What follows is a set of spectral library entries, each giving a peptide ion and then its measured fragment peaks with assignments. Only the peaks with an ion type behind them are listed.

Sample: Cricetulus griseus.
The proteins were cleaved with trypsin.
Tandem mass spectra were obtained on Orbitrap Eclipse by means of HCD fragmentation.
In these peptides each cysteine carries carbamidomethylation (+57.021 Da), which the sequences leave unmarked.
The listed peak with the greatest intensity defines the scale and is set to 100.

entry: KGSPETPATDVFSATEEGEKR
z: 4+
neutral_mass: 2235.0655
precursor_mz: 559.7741
169.097|21.1 "b2-NH3",
175.119|29.3 "y1",
186.123|22.8 "b2",
189.087|18.7 "TD-CO internal",
199.071|16.4 "TD-H2O internal",
217.081|26.0 "TD internal",
303.213|33.5 "y2",
316.150|15.5 "TDV internal",
424.709|29.9 "y7^2",
460.227|35.3 "y8^2",
484.236|16.5 "PATDV internal",
489.276|35.7 "y4",
499.251|54.0 "b5",
503.742|65.1 "y9^2",
546.264|33.6 "y15^3",
577.277|100.0 "y10^2",
582.288|50.2 "b6-H2O",
600.299|99.0 "b6",
618.318|45.2 "y5",
626.814|41.3 "y11^2",
684.323|29.6 "y12^2",
684.829|30.3 "y12^2 iso1",
734.850|47.6 "y13^2",
735.354|56.8 "y13^2 iso1",
761.359|15.5 "y14-H2O^2",
768.388|33.1 "b8",
770.369|20.8 "y14^2",
809.892|28.8 "b16^2",
818.890|31.8 "y15^2",
819.385|38.8 "y15^2 iso1",
848.402|53.8 "y7",
919.439|39.4 "y8",
984.457|48.6 "b10",
1006.470|70.0 "y9",
1153.543|35.4 "y10"
Match confidence: 99%

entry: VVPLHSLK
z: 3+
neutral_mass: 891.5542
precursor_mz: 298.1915
110.071|39.1 "H immonium",
129.102|37.7 "y1-H2O",
130.086|20.6 "y1-NH3",
147.112|37.2 "y1",
171.149|100.0 "a2",
183.149|44.5 "PL-CO internal",
197.127|5.4 "VP internal",
199.144|24.7 "b2",
211.145|13.4 "PL internal",
225.098|15.6 "HS internal",
232.144|5.1 "y6^3",
251.150|10.5 "LH internal",
320.169|6.0 "LHS-H2O internal",
338.181|10.5 "LHS internal",
347.229|16.1 "y3",
347.715|71.0 "y6^2",
466.273|11.9 "y4-H2O",
484.287|39.1 "y4",
597.369|29.4 "y5",
694.426|10.0 "y6"
Match confidence: 99%

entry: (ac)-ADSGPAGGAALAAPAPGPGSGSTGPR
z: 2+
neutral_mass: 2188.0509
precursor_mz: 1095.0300
226.118|3.8 "GPA internal",
272.171|2.1 "y2",
283.141|1.6 "GPAG internal",
329.192|2.9 "y3",
354.177|2.9 "PAGGA internal",
355.123|5.2 "b4-H2O",
373.135|3.5 "b4",
425.214|3.8 "PAGGAA internal",
470.185|6.0 "b5",
523.216|3.3 "b6-H2O",
541.224|7.3 "b6",
574.287|1.8 "y6",
580.236|2.3 "b7-H2O",
598.247|6.7 "b7",
637.252|4.0 "b8-H2O",
655.265|15.1 "b8",
708.294|6.5 "b9-H2O",
726.304|24.2 "b9",
779.334|6.9 "b10-H2O",
797.342|31.5 "b10",
815.400|3.0 "y9",
892.423|2.7 "b11-H2O",
910.424|11.5 "b11",
963.449|2.2 "b12-H2O",
969.473|38.2 "y11",
981.459|8.8 "b12",
1040.506|2.7 "y12",
1052.490|1.8 "b13",
1053.496|1.9 "b13 iso1",
1086.509|2.3 "prec-NH3^2",
1119.556|2.2 "y13-H2O",
1137.561|100.0 "y13",
1190.588|1.4 "y14-H2O",
1208.599|41.5 "y14",
1279.635|27.2 "y15",
1392.721|12.1 "y16",
1463.762|9.1 "y17",
1534.784|2.8 "y18",
1648.837|4.8 "y20"
Match confidence: 99%